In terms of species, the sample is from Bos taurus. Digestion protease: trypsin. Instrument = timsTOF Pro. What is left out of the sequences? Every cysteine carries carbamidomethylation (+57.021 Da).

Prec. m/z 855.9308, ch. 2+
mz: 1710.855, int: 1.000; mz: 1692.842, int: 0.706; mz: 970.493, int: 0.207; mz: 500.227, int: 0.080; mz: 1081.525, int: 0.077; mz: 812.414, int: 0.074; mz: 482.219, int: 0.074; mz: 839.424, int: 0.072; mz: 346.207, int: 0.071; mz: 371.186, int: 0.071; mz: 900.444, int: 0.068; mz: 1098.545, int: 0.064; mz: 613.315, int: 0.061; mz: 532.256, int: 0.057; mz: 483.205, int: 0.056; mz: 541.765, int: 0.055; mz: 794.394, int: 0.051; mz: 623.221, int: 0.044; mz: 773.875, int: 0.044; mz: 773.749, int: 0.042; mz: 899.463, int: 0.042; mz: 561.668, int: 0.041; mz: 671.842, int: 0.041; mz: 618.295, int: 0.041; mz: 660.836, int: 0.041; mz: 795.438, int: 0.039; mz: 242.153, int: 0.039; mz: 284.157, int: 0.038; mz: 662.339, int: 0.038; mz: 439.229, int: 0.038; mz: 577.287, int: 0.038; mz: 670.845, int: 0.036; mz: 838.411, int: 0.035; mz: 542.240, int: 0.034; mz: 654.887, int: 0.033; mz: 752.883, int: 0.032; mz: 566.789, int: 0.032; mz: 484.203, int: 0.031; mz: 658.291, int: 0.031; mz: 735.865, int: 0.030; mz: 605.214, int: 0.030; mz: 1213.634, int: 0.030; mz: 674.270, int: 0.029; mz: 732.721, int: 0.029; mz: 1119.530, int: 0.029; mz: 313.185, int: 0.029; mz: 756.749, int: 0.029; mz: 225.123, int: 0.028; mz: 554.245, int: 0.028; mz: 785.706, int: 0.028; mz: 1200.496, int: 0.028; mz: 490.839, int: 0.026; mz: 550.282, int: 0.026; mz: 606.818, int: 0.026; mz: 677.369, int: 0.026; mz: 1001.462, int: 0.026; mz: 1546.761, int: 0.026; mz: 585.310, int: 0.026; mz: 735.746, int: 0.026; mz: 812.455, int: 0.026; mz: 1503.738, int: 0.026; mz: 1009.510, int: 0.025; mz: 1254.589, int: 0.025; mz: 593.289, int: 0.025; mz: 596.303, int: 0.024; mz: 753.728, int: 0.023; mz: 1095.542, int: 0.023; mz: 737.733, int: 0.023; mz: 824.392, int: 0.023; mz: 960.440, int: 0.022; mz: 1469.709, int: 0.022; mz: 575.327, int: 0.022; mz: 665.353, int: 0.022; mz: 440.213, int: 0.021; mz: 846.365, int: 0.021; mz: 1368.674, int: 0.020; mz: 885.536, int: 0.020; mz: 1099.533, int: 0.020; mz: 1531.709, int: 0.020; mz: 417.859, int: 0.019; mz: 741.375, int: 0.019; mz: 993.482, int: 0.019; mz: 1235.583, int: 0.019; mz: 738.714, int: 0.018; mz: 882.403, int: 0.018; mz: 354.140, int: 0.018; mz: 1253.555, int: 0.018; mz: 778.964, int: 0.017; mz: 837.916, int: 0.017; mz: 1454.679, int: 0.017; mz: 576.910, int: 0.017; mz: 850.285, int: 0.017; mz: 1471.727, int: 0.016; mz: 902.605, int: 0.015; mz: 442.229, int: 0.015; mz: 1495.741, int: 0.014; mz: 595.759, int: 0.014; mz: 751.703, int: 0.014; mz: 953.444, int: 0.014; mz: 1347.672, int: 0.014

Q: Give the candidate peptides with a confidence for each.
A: QLEELQASHTDLQAK [confident]

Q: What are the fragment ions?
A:
m/z 1710.86: precursor
m/z 970.49: y9
m/z 500.23: b4
m/z 1081.53: y10-NH3
m/z 812.41: b7
m/z 482.22: b4-H2O
m/z 346.21: y3
m/z 371.19: b3
m/z 1098.55: y10
m/z 613.32: b5
m/z 483.21: b4-NH3
m/z 794.39: b7-H2O
m/z 773.88: b14-H2O^2+
m/z 899.46: b8
m/z 242.15: b2
m/z 662.34: y12-NH3^2+
m/z 670.85: y12^2+
m/z 1119.53: b10-H2O
m/z 313.19: int. LQA
m/z 225.12: b2-NH3
m/z 1546.76: b14-H2O
m/z 596.30: b5-NH3
m/z 1469.71: y13
m/z 741.38: b6
m/z 882.40: b8-NH3
m/z 354.14: int. HTD
m/z 442.23: int. ELQA
m/z 1347.67: b12-H2O

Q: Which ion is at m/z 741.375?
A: m/z 741.375 = b6; the first 6 residues (QLEELQ), charge 1+.

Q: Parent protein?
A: Coiled-coil domain-containing protein 93 (CCDC93, A0AAA9RRF6), residues 392 to 406.